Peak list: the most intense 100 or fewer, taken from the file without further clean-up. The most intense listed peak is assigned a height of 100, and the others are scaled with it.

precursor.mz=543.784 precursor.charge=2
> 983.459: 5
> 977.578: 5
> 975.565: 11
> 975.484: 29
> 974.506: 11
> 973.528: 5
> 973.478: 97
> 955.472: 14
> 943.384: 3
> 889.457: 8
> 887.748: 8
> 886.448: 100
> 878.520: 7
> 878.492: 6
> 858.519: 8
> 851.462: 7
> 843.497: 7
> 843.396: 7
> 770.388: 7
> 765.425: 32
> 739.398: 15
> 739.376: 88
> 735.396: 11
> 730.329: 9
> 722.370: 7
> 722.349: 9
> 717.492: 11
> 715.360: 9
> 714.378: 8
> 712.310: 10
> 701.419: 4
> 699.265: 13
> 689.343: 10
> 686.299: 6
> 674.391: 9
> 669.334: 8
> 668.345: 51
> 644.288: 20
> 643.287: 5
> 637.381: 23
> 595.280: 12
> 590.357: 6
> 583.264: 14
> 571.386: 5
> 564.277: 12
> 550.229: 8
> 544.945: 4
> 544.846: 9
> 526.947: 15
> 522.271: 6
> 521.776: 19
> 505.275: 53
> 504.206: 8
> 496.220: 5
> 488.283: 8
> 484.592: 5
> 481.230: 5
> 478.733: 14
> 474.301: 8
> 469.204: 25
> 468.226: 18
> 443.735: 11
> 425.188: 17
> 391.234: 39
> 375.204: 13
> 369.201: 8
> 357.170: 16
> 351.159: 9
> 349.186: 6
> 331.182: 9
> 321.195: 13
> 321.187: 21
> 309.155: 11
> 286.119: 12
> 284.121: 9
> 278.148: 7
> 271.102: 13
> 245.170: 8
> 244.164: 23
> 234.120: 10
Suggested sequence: ISFAYNFPK (confidence 0.99)
PTMs: none
Chemical formula: C54H75N11O13
Monoisotopic mass: 1085.5546 Da
Specificity: one end was not made by the enzyme
Residues whose order the peaks leave open: P8-K9
Peaks accounted for:
y2: 244.164
y2 13C: 245.170
y3: 391.234
y7++: 443.735
internal SFAY: 469.204
y8-NH3++: 478.733
internal FAYN: 496.220
y4: 505.275
b5-H2O: 564.277
y5: 668.345
y6-NH3: 722.349
y6: 739.376
b7: 843.396
y7: 886.448
y8-H2O: 955.472
y8: 973.478

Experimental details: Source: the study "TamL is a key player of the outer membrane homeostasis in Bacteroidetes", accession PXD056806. The material is from Flavobacterium johnsoniae. Enzyme used for proteolysis: trypsin. Note that the instrument was timsTOF Pro.